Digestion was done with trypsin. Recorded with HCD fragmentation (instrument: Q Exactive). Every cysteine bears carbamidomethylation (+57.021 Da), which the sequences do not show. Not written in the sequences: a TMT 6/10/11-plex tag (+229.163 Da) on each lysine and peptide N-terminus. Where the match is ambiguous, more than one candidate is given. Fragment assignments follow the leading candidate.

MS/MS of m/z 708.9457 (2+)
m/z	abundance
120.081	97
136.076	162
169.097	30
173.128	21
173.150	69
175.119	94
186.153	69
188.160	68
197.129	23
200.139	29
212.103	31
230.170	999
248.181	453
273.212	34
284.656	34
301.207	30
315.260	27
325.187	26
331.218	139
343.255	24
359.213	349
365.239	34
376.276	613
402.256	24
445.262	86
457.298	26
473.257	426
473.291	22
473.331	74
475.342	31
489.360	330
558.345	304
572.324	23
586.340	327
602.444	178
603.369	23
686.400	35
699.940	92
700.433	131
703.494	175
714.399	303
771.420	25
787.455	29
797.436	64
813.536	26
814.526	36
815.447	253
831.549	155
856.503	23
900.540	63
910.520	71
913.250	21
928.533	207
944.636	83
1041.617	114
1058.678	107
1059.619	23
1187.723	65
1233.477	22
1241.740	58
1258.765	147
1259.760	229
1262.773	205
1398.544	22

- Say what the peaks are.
  376.276: y1 +K; 489.360: y2 +L; 602.444: y3 +L; 703.494: y4 +T; 831.549: y5 +Q; 944.636: y6 +I; 1058.678: y7 +N; 359.213: b1 +E; 473.257: b2 +N; 586.340: b3 +I; 714.399: b4 +Q; 815.447: b5 +T; 928.533: b6 +L; 1041.617: b7 +L; 813.536: y5-H2O; 814.526: y5-NH3; 797.436: b5-H2O; 910.520: b6-H2O; 331.218: a1; 445.262: a2; 558.345: a3; 686.400: a4; 787.455: a5; 900.540: a6; 699.940: prec-H2O++; 700.433: prec-NH3++; 230.170: cleaved tag

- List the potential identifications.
  ENIQTLLK
Estimated confidence: very strong

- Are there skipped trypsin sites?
  There are none.